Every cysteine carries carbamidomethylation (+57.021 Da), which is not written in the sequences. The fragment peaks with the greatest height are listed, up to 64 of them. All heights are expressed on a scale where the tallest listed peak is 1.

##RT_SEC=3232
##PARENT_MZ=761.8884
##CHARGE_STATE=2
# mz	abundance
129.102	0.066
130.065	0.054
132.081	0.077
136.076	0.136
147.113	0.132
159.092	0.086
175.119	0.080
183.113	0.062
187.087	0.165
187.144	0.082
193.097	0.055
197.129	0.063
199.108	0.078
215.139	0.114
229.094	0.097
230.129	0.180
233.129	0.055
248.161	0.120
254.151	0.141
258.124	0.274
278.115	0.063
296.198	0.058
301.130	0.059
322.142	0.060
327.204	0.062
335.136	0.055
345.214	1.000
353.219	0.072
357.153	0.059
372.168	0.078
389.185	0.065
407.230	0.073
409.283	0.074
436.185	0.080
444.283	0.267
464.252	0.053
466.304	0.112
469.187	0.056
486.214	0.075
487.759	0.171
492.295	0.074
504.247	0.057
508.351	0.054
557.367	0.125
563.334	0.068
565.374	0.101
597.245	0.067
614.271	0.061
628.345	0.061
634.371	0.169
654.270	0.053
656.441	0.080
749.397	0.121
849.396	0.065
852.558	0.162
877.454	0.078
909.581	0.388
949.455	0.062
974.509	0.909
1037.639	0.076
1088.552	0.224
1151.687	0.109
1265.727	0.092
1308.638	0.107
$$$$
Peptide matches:
* ITGYNPQDAAGFIR (prob. 0.99)
Calculated mass: 1521.7576 Da
Matched intensity: 34%
Measured neutral mass: 1521.762 Da
Specificity: one end was not made by the enzyme
Stretches of unproven order: I1-T2, G3-Y4, G11-I13
Fragment annotation: y(9) 974.51 | y(10) 1088.55 | y(9)++ 487.76 | y(6) 634.37 | b(3)-H2O 254.15 | Y immonium 136.08 | y(7) 749.40 | b(2) 215.14 | y(12) 1308.64 | a(2) 187.14 | y(1) 175.12 | TGYN internal 436.19 | y(8) 877.45 | y(4) 492.30 | y(5) 563.33 | b(2)-H2O 197.13 | TGY internal 322.14 | GYN internal 335.14

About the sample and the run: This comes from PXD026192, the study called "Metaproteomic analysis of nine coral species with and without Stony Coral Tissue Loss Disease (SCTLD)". The sample: organism: Diploria labyrinthiformis; material: coral nubbin (tissue with skeleton). Enzymatic digestion was performed using trypsin. Analysis was carried out on Orbitrap Fusion Lumos.